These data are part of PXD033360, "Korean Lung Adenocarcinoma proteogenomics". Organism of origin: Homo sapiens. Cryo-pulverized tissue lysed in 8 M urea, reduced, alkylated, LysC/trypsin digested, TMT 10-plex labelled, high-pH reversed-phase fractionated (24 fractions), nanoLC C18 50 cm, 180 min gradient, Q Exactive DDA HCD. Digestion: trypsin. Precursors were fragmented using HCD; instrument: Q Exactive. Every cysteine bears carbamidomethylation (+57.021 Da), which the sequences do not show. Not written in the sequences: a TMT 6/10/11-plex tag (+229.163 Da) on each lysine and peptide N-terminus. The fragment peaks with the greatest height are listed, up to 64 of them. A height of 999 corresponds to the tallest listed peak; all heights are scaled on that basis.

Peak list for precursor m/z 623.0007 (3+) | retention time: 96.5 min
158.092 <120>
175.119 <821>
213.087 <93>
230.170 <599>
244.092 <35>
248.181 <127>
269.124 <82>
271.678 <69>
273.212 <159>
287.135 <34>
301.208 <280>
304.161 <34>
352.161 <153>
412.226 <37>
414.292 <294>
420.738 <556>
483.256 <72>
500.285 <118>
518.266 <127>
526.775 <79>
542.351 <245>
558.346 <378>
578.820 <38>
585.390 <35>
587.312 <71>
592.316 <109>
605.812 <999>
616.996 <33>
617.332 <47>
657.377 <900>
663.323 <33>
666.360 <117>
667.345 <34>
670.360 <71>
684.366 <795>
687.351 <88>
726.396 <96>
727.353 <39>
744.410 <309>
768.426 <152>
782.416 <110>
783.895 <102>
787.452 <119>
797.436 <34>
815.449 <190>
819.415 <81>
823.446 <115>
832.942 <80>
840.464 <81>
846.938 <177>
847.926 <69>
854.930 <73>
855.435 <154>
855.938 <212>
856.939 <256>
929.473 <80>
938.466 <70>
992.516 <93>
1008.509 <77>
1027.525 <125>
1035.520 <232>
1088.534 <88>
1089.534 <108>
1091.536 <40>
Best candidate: ALQDSAPDRPSPVER
Reliability: 0.99
Also possible: none in contention
Modified residues: only the fixed ones
Precursor mass error: +0.2 ppm
Cleavages seen: 12 of 14
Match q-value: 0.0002
Taxon: Homo sapiens
Neutral mass: 1865.980 Da
Order not fixed by the main ion series: P7-D8, P12-V13
Peak labels: 158.092 y1-NH3, 175.119 y1, 213.087 int. PD, 230.170 tag ion, 244.092 int. QD, 273.212 a1, 287.135 y2-NH3, 301.208 b1, 304.161 y2, 412.226 y7-NH3++, 414.292 b2, 420.738 y7++, 483.256 y4-NH3, 500.285 y4, 518.266 y9-NH3++, 526.775 y9++, 542.351 b3, 587.312 y5, 592.316 b9++, 605.812 y11++, 616.996 p-H2O+++, 617.332 p-NH3+++, 657.377 b4, 663.323 y12++, 666.360 y6-H2O, 667.345 y6-NH3, 684.366 y6, 726.396 b5-H2O, 727.353 y13++, 744.410 b5, 782.416 b13++, 783.895 y14++, 787.452 a6, 797.436 b6-H2O, 815.449 b6, 823.446 y7-NH3, 840.464 y7, 846.938 b14++, 938.466 y8-NH3, 1027.525 b8, 1035.520 y9-NH3